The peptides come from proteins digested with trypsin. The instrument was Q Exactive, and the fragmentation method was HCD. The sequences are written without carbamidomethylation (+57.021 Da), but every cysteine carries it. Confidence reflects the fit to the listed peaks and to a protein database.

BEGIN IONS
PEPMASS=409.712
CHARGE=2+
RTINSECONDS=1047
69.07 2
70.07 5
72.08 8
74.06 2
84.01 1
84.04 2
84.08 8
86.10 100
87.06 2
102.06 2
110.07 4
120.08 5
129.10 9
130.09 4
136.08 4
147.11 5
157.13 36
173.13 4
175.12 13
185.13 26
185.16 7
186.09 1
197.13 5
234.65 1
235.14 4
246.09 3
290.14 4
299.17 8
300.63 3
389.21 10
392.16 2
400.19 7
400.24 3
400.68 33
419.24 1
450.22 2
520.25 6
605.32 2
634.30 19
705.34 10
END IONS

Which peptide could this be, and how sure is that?
IANMVDR
Confidence in the match: 0.99

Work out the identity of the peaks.
175.12 (y1), 290.14 (y2), 389.21 (y3), 520.25 (y4), 634.30 (y5), 705.34 (y6), 185.13 (b2), 299.17 (b3), 157.13 (a2), 186.09 (AN internal), 246.09 (NM internal), 72.08 (imm V), 86.10 (imm L/I), 87.06 (imm N)

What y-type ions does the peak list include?
y1, y2, y3, y4, y5 and y6.

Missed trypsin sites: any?
None present.

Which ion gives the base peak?
The signal at m/z 86.10 corresponds to imm L/I, namely the immonium ion of leucine or isoleucine.

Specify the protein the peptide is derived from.
N-acyl-aliphatic-L-amino acid amidohydrolase (PSYICH_LOCUS15695, A0A9P0DDZ4), residues 402 to 408.